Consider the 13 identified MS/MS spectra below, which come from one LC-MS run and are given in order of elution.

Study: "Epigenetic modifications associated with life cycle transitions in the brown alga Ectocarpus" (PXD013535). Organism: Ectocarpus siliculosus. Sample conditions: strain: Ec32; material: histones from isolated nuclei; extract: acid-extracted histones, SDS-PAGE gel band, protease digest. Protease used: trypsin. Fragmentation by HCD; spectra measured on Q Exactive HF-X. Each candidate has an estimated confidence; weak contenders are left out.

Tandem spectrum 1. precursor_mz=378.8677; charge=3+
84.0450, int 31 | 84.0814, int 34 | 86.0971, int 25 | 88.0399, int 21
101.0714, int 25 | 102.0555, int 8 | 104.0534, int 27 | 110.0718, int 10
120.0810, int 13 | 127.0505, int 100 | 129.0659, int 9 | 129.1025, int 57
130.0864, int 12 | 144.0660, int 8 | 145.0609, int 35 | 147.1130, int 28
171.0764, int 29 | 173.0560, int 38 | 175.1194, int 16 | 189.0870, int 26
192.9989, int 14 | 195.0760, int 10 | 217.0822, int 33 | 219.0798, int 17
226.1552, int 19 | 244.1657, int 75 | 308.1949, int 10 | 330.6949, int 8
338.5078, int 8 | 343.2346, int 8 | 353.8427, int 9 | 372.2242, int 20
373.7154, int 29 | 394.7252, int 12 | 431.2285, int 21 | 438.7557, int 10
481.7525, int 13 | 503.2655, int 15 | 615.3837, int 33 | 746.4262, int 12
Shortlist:
* EEAQQFVRK	0.90
Modifications: none
Formula: C49H79N15O16
Explained intensity: 26%
Backbone bonds with an ion: 2 of 8
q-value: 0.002
Peak assignments: 84.0450 is immonium E-18, 84.0814 is immonium K-17, 101.0714 is immonium Q, 102.0555 is a1, 120.0810 is immonium F, 129.1025 is y1-18, 130.0864 is y1-17, 147.1130 is y1, 330.6949 is y5-17^2+, 394.7252 is y6-17^2+, 438.7557 is y7^2+

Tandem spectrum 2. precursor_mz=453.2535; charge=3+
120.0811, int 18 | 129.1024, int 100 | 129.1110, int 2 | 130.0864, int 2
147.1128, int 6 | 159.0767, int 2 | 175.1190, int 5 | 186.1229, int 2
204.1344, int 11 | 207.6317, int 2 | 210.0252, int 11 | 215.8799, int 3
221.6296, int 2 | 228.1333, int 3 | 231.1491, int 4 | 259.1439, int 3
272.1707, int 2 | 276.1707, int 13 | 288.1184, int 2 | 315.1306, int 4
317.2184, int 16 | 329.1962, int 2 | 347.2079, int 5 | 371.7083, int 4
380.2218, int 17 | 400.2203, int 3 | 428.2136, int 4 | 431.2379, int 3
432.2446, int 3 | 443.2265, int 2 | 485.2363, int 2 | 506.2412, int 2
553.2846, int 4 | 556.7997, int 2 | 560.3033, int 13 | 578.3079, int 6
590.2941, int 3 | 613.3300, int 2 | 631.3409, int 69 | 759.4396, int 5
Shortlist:
* RREQPLFANAR	0.90
Modifications: none
Formula: C58H96N22O16
Explained intensity: 11%
Backbone bonds with an ion: 5 of 10
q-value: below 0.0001
Peak assignments: 120.0811 is immonium F, 129.1110 is a1, 175.1190 is y1, 221.6296 is b3^2+, 431.2379 is y4, 553.2846 is b4-17, 556.7997 is b9^2+, 578.3079 is y5

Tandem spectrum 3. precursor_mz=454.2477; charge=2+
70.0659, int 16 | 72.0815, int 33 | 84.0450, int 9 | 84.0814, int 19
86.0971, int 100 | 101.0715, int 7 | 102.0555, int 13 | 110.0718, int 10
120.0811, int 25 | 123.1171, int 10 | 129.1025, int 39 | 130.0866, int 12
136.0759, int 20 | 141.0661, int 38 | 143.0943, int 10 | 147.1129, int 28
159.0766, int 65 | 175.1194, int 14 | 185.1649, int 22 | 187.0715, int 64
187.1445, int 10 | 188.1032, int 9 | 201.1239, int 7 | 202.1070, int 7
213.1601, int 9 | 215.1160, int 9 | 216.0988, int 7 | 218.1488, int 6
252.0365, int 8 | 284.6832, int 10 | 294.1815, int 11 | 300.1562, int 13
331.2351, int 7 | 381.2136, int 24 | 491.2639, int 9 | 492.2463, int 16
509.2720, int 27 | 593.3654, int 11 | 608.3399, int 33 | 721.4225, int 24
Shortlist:
* GELVQSFK	0.99
Modifications: none
Formula: C41H66N10O13
Explained intensity: 76%
Backbone bonds with an ion: 6 of 7
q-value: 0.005
Peak assignments: 72.0815 is immonium V, 84.0450 is immonium E-18, 84.0814 is immonium K-17, 86.0971 is immonium L/I, 101.0715 is immonium Q, 102.0555 is immonium E, 120.0811 is immonium F, 129.1025 is y1-18, 130.0866 is y1-17, 147.1129 is y1, 159.0766 is a2, 185.1649 is int(LV-28), 187.0715 is b2, 188.1032 is int(QS-28), 213.1601 is int(LV), 216.0988 is int(QS), 294.1815 is y2, 300.1562 is b3, 381.2136 is y3, 491.2639 is y4-18, 492.2463 is y4-17, 509.2720 is y4, 608.3399 is y5, 721.4225 is y6

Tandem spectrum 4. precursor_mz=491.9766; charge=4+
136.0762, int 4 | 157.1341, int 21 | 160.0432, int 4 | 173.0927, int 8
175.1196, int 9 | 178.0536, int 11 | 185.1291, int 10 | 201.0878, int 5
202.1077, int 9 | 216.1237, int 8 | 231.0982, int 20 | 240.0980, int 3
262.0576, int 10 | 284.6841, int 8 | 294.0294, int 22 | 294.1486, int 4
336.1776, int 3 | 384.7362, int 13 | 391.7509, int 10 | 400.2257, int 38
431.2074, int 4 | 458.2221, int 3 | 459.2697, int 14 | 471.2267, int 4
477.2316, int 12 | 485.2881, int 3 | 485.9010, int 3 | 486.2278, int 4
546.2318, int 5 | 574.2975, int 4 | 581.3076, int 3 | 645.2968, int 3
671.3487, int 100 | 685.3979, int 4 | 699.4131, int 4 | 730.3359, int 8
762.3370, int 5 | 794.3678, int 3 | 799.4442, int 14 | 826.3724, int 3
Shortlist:
* LAEQAERFDEMVDHM(ox)K	0.90
Modifications: oxidation on M15
Formula: C82H129N23O29S2
Explained intensity: 17%
Backbone bonds with an ion: 7 of 15
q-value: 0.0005
Peak assignments: 157.1341 is a2, 185.1291 is b2, 294.1486 is y2, 431.2074 is y3, 546.2318 is y4, 581.3076 is y5-64, 645.2968 is y5, 730.3359 is y12-64^2+, 762.3370 is y12^2+, 794.3678 is y13-64^2+, 826.3724 is y13^2+

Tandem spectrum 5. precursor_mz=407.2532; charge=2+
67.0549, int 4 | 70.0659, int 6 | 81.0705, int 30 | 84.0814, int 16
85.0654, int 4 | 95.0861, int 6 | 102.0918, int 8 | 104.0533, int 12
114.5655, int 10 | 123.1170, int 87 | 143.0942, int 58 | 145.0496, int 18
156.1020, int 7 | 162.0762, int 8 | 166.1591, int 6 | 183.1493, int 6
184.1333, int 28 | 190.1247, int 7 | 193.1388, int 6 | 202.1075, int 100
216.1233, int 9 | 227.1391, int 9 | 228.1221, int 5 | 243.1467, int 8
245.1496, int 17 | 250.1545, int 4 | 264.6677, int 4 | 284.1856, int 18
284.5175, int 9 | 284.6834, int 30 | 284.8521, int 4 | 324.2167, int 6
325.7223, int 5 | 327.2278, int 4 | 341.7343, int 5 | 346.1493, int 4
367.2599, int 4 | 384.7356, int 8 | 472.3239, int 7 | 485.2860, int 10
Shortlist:
* MPIAILR	0.90
Modifications: none
Formula: C37H68N10O8S
Explained intensity: 5%
Backbone bonds with an ion: 2 of 6
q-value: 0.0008
Peak assignments: 70.0659 is immonium P, 104.0533 is immonium M, 341.7343 is y6^2+, 472.3239 is y4

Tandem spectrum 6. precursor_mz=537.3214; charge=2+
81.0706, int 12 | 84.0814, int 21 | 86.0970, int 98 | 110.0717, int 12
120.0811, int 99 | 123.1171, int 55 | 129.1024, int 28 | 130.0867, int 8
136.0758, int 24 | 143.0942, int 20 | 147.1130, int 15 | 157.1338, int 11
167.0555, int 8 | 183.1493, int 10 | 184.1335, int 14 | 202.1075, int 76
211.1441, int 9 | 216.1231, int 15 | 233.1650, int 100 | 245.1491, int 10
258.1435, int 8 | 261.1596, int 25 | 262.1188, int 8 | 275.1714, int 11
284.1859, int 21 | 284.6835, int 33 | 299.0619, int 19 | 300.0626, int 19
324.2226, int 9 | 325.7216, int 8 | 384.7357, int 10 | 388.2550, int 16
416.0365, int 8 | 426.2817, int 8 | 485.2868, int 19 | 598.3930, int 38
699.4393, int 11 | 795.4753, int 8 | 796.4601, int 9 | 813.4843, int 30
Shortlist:
* LFNTPILQK	0.99
Modifications: none
Formula: C51H84N12O13
Explained intensity: 57%
Backbone bonds with an ion: 6 of 8
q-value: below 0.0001
Peak assignments: 84.0814 is immonium K-17, 86.0970 is immonium L/I, 120.0811 is immonium F, 129.1024 is y1-18, 130.0867 is y1-17, 147.1130 is y1, 183.1493 is int(PI-28), 211.1441 is int(PI), 233.1650 is a2, 258.1435 is y2-17, 261.1596 is b2, 262.1188 is int(FN), 275.1714 is y2, 388.2550 is y3, 598.3930 is y5, 699.4393 is y6, 795.4753 is y7-18, 796.4601 is y7-17, 813.4843 is y7

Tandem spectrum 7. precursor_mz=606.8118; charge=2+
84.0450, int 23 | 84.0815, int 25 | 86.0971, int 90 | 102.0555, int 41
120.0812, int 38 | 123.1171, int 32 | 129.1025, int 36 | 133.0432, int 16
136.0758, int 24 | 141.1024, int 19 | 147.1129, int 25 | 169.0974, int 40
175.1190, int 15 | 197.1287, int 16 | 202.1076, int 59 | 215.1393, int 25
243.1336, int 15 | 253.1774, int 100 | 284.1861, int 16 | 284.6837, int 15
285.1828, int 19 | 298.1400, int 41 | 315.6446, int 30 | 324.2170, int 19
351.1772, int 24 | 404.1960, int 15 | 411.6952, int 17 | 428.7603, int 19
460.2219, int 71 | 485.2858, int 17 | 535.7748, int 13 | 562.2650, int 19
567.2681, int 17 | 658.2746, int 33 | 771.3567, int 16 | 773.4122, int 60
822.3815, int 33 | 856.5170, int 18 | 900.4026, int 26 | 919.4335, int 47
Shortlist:
* AAPAEPAFPWR	0.90
Modifications: none
Formula: C58H81N15O14
Explained intensity: 16%
Backbone bonds with an ion: 3 of 10
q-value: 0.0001
Peak assignments: 84.0450 is immonium E-18, 102.0555 is immonium E, 120.0812 is immonium F, 175.1190 is y1, 535.7748 is y9^2+, 773.4122 is y6

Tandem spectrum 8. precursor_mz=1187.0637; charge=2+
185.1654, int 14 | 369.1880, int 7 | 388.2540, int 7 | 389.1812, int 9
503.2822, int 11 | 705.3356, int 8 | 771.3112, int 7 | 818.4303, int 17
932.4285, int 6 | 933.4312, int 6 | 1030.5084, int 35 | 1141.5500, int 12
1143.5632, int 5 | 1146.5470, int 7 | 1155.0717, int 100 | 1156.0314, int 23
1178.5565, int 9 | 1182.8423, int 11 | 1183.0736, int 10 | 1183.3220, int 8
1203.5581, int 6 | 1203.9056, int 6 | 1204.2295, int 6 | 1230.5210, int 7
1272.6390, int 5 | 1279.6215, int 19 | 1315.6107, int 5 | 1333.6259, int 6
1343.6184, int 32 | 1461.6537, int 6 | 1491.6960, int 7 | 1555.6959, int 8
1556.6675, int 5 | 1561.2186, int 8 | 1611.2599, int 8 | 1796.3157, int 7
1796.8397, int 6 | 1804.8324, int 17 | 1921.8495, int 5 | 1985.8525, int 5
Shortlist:
* M(ox)RVTQGC(cam)FSFLPDLSDDQIK	0.90
Modifications: oxidation on M1 and carbamidomethylation on C7
Formula: C102H161N27O34S2
Explained intensity: 35%
Backbone bonds with an ion: 6 of 19
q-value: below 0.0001
Peak assignments: 388.2540 is y3, 503.2822 is y4, 705.3356 is y6, 818.4303 is y7, 1030.5084 is y9, 1178.5565 is p-17^2+, 1230.5210 is b10, 1272.6390 is y11-18, 1279.6215 is b11-64, 1343.6184 is b11, 1491.6960 is b13-64, 1555.6959 is b13, 1985.8525 is b17

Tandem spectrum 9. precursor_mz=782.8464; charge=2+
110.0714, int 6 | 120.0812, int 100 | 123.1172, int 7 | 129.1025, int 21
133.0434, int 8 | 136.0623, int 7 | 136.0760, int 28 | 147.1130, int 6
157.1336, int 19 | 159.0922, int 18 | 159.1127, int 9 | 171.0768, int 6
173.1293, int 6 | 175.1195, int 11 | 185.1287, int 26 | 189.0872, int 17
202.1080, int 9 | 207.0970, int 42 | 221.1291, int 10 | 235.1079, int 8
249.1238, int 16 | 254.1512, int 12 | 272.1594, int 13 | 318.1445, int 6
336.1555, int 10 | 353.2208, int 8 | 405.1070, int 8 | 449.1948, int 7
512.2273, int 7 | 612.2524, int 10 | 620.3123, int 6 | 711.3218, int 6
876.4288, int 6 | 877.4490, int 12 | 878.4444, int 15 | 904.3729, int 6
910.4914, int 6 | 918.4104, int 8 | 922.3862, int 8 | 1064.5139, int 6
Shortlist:
* LASVC(cam)DEFTTSFTS	0.90
Modifications: carbamidomethylation on C5
Formula: C67H101N15O26S
Explained intensity: 57%
Backbone bonds with an ion: 4 of 13
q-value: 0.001
Peak assignments: 120.0812 is immonium F, 133.0434 is immonium C(cam), 157.1336 is a2, 185.1287 is b2, 189.0872 is y2-18, 207.0970 is y2, 221.1291 is int(FT-28), 235.1079 is int(SF), 249.1238 is int(FT), 254.1512 is b3-18, 272.1594 is b3, 336.1555 is y3-18, 353.2208 is b4-18, 405.1070 is int(C(cam)DE), 904.3729 is b8-18, 922.3862 is b8

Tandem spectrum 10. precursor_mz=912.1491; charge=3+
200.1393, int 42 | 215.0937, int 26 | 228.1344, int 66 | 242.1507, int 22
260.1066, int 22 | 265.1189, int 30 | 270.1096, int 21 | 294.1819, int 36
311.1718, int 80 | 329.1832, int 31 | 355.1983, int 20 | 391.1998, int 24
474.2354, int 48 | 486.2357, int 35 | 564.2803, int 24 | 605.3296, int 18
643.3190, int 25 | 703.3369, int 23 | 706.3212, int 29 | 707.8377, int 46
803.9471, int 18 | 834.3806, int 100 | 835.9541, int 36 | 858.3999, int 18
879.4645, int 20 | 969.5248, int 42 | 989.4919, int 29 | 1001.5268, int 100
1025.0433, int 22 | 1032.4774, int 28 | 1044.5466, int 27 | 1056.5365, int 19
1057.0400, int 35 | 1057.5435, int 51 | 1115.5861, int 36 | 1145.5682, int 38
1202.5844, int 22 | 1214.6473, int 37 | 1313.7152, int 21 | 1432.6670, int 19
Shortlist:
* NLTYLQPFSPM(ox)LVVAHTNDVALFK	0.90
Modifications: oxidation on M11
Formula: C127H196N30O35S
Explained intensity: 57%
Backbone bonds with an ion: 11 of 23
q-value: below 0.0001
Peak assignments: 200.1393 is a2, 228.1344 is b2, 242.1507 is int(LQ), 265.1189 is int(TY), 294.1819 is y2, 311.1718 is b3-18, 329.1832 is b3, 474.2354 is b4-18, 605.3296 is b5, 803.9471 is y15-64^2+, 835.9541 is y15^2+, 879.4645 is y16^2+, 969.5248 is y18-64^2+, 1001.5268 is y18^2+, 1044.5466 is y9, 1057.0400 is y19-17^2+, 1057.5435 is y19-17^2+ isotope, 1115.5861 is y10, 1214.6473 is y11, 1313.7152 is y12

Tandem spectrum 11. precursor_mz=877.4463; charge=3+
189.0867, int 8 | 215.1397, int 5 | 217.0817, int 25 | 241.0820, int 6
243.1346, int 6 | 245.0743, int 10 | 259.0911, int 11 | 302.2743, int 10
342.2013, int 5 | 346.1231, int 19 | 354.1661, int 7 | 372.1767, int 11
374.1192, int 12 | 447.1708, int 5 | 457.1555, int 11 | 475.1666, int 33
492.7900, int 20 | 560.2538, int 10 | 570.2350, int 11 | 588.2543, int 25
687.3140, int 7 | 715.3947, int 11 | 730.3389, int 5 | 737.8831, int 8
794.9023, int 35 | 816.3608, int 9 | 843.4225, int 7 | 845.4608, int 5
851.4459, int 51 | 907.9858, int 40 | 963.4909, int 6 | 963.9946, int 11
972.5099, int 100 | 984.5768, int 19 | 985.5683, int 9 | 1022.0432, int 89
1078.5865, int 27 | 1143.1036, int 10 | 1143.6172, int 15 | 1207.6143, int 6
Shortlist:
* TDEELVEIINNNFDLRPGC(cam)LLR	0.99
Modifications: carbamidomethylation on C19
Formula: C113H184N32O38S
Explained intensity: 91%
Backbone bonds with an ion: 11 of 21
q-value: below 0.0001
Peak assignments: 189.0867 is a2, 215.1397 is int(EL-28), 217.0817 is b2, 241.0820 is int(EE-18), 243.1346 is int(EL), 245.0743 is int(DE), 259.0911 is int(EE), 342.2013 is int(ELV), 346.1231 is b3, 354.1661 is int(EEL-18), 372.1767 is int(EEL), 374.1192 is int(DEE), 447.1708 is a4, 457.1555 is b4-18, 475.1666 is b4, 492.7900 is y8^2+, 560.2538 is a5, 570.2350 is b5-18, 588.2543 is b5, 687.3140 is b6, 715.3947 is y6, 737.8831 is y12^2+, 794.9023 is y13^2+, 816.3608 is b7, 851.4459 is y14^2+, 907.9858 is y15^2+, 963.9946 is y16-17^2+, 972.5099 is y16^2+, 984.5768 is y8, 1022.0432 is y17^2+, 1078.5865 is y18^2+, 1143.1036 is y19^2+

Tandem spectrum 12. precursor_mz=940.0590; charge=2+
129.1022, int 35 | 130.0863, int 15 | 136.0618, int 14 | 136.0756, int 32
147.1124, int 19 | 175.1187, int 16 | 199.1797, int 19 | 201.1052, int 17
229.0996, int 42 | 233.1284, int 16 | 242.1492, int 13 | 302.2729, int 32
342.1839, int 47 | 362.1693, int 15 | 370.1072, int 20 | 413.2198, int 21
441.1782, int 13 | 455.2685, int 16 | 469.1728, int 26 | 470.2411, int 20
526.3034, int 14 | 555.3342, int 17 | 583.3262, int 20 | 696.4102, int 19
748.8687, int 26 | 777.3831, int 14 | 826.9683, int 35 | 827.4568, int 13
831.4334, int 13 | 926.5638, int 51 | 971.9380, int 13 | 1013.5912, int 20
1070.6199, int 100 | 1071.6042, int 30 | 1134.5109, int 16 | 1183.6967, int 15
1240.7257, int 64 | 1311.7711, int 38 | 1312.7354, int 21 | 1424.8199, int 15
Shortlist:
* LLPMLAGIGSPGTIQAVLK	0.99
Modifications: none
Formula: C86H151N21O23S
Explained intensity: 62%
Backbone bonds with an ion: 9 of 18
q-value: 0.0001
Peak assignments: 129.1022 is y1-18, 130.0863 is y1-17, 147.1124 is y1, 199.1797 is a2, 201.1052 is int(PM-28), 229.0996 is int(PM), 242.1492 is int(IQ), 342.1839 is int(LPM), 413.2198 is int(PMLA), 455.2685 is b4, 470.2411 is int(PMLAG), 583.3262 is int(PMLAGI), 696.4102 is b7, 826.9683 is y17^2+, 926.5638 is y9, 1013.5912 is y10, 1070.6199 is y11, 1183.6967 is y12, 1240.7257 is y13, 1311.7711 is y14

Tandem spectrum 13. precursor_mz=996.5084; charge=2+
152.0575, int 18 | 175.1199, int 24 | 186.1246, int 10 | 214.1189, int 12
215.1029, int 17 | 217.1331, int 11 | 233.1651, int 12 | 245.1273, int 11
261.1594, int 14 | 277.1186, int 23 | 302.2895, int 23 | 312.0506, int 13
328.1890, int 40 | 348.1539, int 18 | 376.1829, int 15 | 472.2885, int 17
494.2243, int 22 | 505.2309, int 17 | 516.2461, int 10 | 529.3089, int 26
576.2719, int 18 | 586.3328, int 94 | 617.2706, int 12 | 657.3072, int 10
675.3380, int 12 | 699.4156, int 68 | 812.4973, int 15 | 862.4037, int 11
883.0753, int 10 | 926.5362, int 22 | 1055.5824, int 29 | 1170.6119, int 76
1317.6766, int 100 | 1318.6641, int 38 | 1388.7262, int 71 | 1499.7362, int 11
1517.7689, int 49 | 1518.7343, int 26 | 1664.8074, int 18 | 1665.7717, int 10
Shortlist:
* VDLFEAFDENIIGGPTVR	0.99
Modifications: none
Formula: C90H138N22O29
Explained intensity: 73%
Backbone bonds with an ion: 14 of 17
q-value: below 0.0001
Peak assignments: 175.1199 is y1, 215.1029 is b2, 233.1651 is int(LF-28), 261.1594 is int(LF), 277.1186 is int(FE), 328.1890 is b3, 348.1539 is int(FEA), 472.2885 is y4, 505.2309 is int(DLFE), 529.3089 is y5, 586.3328 is y6, 675.3380 is b6, 699.4156 is y7, 812.4973 is y8, 926.5362 is y9, 1055.5824 is y10, 1170.6119 is y11, 1317.6766 is y12, 1388.7262 is y13, 1499.7362 is y14-18, 1517.7689 is y14, 1664.8074 is y15